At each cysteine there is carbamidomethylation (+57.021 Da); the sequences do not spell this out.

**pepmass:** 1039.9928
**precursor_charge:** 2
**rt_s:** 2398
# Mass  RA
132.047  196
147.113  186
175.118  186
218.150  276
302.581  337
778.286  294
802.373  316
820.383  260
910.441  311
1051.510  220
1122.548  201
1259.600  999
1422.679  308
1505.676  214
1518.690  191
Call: LEGDNKYHAEQYGLQDAK
Probability: 0.90
Other candidates: none found
Precursor error: +0.3 ppm | Explained intensity: 66% | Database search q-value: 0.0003 | From protein: ubiquitinyl hydrolase 1 (KK1_010291, A0A151TVL2) | Protein positions: 344-361 | Organism: Cajanus cajan | Residues the ladder does not order: L1-K6, E10-G13, L14-D16
Peak labels:
  147.113 y1
  218.150 y2
  802.373 b7-H2O
  820.383 b7
  1051.510 y9
  1122.548 y10
  1259.600 y11
  1422.679 y12
  1505.676 b13

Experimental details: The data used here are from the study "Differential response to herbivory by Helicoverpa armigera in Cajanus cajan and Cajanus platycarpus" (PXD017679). The sample derives from Cajanus cajan. Experimental condition: material: leaf. Proteolysis: trypsin. Mass spectrometer: Q Exactive HF.